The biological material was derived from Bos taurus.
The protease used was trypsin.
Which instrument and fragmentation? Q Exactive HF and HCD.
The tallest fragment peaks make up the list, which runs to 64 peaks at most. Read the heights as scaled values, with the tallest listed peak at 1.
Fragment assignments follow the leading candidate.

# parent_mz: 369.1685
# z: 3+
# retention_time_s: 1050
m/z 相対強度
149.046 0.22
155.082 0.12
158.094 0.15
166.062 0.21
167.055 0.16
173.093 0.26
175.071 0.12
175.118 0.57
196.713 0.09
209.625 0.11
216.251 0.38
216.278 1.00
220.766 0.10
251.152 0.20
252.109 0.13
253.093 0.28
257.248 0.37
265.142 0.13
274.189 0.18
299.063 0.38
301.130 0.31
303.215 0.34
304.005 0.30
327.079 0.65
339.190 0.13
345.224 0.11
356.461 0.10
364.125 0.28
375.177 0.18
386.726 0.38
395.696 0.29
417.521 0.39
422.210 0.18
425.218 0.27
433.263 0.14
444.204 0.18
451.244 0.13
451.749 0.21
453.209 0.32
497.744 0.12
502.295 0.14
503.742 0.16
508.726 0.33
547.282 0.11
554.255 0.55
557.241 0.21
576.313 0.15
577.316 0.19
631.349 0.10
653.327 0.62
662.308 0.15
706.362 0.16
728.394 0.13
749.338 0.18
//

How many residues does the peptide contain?
9 residues in total.

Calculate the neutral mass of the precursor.
(m/z − 1.00728) × 3 = 1104.484 Da.

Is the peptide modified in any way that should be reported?
No, none.

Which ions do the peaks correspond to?
- 175.118: y1
- 425.218: y3
- 554.255: y4
- 653.327: y5
- 395.696: y6^2+
- 453.209: y7^2+
- 158.094: y1-NH3
- 444.204: y7-H2O^2+
- 508.726: y8-H2O^2+
- 173.093: a2

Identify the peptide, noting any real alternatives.
1. AEDHVESYR	99%

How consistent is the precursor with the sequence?
theoretical_mz=369.1685; error=+0.1 ppm.

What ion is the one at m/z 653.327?
m/z 653.327 is due to y5, that is, the last 5 residues (VESYR), charge 1+.

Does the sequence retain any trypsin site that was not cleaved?
None present.

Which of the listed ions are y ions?
y1, y3, y4, y5, y6 and y7.